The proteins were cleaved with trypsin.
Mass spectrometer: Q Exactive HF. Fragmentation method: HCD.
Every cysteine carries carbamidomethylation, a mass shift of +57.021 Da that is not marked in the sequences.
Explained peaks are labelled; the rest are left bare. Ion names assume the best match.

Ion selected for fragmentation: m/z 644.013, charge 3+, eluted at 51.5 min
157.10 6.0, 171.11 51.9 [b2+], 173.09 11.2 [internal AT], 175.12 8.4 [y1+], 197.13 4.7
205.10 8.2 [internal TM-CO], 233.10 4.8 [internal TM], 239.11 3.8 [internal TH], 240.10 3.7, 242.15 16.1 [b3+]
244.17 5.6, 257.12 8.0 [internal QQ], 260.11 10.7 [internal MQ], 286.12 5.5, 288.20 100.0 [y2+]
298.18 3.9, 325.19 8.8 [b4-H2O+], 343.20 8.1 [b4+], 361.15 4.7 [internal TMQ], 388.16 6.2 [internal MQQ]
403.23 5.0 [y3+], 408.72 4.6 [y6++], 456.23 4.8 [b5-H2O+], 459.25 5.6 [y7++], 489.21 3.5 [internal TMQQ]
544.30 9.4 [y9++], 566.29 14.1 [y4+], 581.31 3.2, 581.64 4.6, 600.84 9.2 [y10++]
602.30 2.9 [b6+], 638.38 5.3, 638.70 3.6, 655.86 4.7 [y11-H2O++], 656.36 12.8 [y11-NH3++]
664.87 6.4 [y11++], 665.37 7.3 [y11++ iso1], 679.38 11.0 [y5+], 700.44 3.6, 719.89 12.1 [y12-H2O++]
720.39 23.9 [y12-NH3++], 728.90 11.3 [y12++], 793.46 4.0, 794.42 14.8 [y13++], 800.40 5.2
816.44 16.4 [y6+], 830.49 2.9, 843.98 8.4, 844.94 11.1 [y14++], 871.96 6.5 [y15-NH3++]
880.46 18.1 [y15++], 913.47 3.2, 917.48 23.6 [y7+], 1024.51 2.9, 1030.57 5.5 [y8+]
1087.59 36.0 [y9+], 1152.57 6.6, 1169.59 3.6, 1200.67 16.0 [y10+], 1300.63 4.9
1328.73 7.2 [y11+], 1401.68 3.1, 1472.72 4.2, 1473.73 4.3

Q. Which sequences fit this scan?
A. GIATMQQLGITHIYDLR
Confidence in the match: 99%

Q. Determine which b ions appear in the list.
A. b2, b3, b4 and b6.